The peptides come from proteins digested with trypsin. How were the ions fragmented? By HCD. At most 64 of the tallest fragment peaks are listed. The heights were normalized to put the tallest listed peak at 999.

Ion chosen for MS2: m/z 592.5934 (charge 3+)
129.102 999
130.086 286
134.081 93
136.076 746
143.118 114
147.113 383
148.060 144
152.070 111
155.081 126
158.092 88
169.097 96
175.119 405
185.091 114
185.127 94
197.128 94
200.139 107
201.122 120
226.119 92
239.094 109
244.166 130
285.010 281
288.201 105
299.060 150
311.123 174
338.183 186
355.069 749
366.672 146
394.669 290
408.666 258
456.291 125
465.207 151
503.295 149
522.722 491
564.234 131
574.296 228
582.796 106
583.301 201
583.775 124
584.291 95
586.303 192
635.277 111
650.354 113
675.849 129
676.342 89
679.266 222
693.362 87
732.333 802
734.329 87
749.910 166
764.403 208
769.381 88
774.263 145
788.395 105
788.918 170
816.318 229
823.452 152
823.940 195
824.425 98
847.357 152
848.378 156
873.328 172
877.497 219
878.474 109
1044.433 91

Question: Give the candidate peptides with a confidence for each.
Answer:
  DERYDHLDPAEMER (99%)

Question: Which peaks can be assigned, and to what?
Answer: 175.119 y(1); 635.277 y(5); 732.333 y(6); 366.672 y(6)^2; 847.357 y(7); 564.234 b(4); 679.266 b(5); 816.318 b(6); 408.666 b(6)^2; 465.207 b(7)^2; 1044.433 b(8); 522.722 b(8)^2; 158.092 y(1)-NH3; 136.076 immonium Y

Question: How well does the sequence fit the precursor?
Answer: The calculated m/z comes out at 592.5933, for an error of +0.2 ppm.

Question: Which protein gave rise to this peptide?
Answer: Heat shock 70 kDa protein 4L (Hspa4l, P48722), residues 723 to 736.

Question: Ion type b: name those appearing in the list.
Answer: b4, b5, b6, b7 and b8.

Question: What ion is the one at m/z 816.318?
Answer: At m/z 816.318: b(6), corresponding to the first 6 residues (DERYDH), charge 1+.